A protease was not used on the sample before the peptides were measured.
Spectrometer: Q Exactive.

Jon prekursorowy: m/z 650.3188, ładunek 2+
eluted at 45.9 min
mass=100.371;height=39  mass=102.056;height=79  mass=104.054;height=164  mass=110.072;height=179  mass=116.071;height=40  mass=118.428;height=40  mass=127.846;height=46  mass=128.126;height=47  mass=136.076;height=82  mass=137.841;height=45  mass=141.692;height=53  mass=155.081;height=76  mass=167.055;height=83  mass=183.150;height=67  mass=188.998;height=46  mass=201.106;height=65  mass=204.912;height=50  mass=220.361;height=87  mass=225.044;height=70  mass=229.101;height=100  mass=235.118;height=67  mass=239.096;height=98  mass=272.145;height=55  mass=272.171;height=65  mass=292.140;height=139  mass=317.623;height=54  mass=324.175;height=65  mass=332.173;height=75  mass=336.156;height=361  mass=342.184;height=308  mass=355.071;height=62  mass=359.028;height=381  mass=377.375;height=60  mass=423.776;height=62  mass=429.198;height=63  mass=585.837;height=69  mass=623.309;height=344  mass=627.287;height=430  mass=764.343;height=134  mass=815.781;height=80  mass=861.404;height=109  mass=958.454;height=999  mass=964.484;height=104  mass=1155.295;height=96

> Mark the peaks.
104.05 (imm. M); 110.07 (imm. H); 136.08 (imm. Y); 155.08 (int(PG)); 201.11 (a2); 229.10 (b2); 235.12 (int(PH)); 292.14 (int(HPG)); 324.18 (b3-H2O); 332.17 (int(PPH)); 336.16 (y3); 342.18 (b3); 429.20 (int(HPGH)); 623.31 (int(PPHPGH)); 627.29 (y6); 764.34 (y7); 861.40 (y8); 958.45 (y9); 964.48 (b9)

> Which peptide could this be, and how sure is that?
MPLPPHPGHPGY
Est. probability: 0.99

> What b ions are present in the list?
b2, b3 and b9.

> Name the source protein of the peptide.
Amelogenin, X isoform (AMELX, Q99217), residues 17 to 28; it is shared, with other genes numbering 1.